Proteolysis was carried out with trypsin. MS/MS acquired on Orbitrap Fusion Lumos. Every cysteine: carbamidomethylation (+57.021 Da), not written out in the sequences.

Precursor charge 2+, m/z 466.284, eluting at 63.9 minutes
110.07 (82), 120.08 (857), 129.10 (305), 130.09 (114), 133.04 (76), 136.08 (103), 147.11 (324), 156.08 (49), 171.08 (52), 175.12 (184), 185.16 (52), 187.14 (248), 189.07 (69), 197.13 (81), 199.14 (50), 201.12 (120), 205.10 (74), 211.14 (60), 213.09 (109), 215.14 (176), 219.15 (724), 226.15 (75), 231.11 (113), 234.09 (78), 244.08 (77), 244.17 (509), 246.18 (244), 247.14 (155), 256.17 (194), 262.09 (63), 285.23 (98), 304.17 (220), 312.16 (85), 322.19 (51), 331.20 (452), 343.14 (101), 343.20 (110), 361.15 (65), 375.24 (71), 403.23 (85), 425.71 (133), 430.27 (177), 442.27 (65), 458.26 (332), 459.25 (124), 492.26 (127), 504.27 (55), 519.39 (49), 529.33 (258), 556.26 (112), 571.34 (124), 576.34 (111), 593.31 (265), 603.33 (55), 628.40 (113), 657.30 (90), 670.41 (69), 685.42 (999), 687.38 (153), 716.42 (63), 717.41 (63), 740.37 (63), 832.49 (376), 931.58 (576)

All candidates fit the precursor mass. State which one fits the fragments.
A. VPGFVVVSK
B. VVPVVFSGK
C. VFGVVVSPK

The peptide is VFGVVVSPK (C). Per candidate, the matched b and y ions number 3 for A, 3 for B and 10 for C.

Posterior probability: 99%
Fragment assignments:
685.42,y7
120.08,immonium F
219.15,a2
244.17,y2
331.20,y3
832.49,y8
147.11,y1
129.10,y1-H2O
529.33,y5
304.17,b3
256.17,y5-H2O^2
430.27,y4
247.14,b2
130.09,y1-NH3
628.40,y6
226.15,y2-H2O
205.10,internal FG
199.14,internal VV